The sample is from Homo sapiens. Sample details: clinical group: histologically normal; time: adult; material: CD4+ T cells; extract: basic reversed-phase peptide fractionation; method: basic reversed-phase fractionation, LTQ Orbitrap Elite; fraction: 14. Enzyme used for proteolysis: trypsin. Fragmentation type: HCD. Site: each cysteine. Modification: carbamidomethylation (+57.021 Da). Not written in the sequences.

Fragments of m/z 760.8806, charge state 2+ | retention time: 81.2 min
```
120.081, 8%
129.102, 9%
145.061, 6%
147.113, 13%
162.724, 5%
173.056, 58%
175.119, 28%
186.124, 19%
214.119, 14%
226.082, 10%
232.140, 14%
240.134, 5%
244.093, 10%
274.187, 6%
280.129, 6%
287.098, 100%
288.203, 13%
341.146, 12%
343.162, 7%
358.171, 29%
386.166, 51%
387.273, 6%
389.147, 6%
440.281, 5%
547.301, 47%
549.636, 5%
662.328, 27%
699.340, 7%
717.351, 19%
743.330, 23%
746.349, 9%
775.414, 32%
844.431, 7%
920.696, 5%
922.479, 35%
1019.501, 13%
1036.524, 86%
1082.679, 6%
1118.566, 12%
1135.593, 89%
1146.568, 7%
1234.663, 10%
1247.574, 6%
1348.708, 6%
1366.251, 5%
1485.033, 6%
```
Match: (carb)-ENVVNFIDCLVR
Estimated confidence: very strong
Elemental formula: C65H105N19O21S
Error: +0.9 ppm
Explained intensity: 78%
Backbone bonds with an ion: 11 of 11
Taxon: Homo sapiens
Labelled peaks:
```
120.081, 8% <immonium F>
129.102, 9% <?>
145.061, 6% <a1>
147.113, 13% <?>
162.724, 5% <?>
173.056, 58% <b1>
175.119, 28% <y1>
186.124, 19% <internal-NV-CO>
214.119, 14% <internal-NV>
226.082, 10% <?>
232.140, 14% <?>
240.134, 5% <?>
244.093, 10% <?>
274.187, 6% <y2>
280.129, 6% <?>
287.098, 100% <b2>
288.203, 13% <?>
341.146, 12% <?>
343.162, 7% <?>
358.171, 29% <a3>
386.166, 51% <b3>
387.273, 6% <y3>
389.147, 6% <internal-IDC>
440.281, 5% <?>
547.301, 47% <y4>
549.636, 5% <?>
662.328, 27% <y5>
699.340, 7% <?>
717.351, 19% <?>
743.330, 23% <?>
746.349, 9% <b6>
775.414, 32% <y6>
844.431, 7% <?>
920.696, 5% <?>
922.479, 35% <y7>
1019.501, 13% <y8-NH3>
1036.524, 86% <y8>
1082.679, 6% <?>
1118.566, 12% <y9-NH3>
1135.593, 89% <y9>
1146.568, 7% <?>
1234.663, 10% <y10>
1247.574, 6% <b10>
1348.708, 6% <y11>
1366.251, 5% <?>
1485.033, 6% <?>
```